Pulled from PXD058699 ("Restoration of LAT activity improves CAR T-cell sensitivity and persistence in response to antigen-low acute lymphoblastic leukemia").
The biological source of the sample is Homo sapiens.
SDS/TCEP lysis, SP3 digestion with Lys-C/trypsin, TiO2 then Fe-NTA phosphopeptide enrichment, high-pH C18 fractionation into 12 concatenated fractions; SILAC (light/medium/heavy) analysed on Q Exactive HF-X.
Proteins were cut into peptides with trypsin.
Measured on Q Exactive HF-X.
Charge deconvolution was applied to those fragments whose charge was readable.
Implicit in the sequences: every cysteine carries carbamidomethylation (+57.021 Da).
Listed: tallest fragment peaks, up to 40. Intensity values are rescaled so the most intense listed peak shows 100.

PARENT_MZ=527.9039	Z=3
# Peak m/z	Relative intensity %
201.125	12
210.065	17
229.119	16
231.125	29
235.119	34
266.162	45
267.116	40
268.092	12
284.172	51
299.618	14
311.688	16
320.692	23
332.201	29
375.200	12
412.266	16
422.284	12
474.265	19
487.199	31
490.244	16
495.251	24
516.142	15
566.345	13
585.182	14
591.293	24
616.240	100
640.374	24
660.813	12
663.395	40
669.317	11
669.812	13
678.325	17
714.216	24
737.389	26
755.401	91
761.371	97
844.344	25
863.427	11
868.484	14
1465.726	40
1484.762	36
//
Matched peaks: y2 = 284.172; y3 = 412.266; y5 = 640.374; y5++ = 320.692; y6 = 755.401; y7 = 868.484; b4 = 585.182; b5 = 714.216; y2-H2O = 266.162; y5-H2O++ = 311.688; y6-H2O = 737.389; y11-H3PO4++ = 678.325; b4-H3PO4 = 487.199; b5-H3PO4 = 616.240; b7-H3PO4 = 844.344; b11-H3PO4++ = 669.317; prec-H3PO4+++ = 495.251; ID-CO internal = 201.125; ID internal = 229.119; b11-H3PO4++ M+1 = 669.812
Proposed peptides:
1. KS[Phospho]CEEIDLDKHK, probability 0.99
Modified residues: phosphorylation on S2; Molecular formula: C62H105N18O26PS; Matched intensity: 53%; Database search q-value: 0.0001; Source protein: Lysine-rich coiled-coil protein 1 (KRCC1, Q9NPI7); Location: 182-193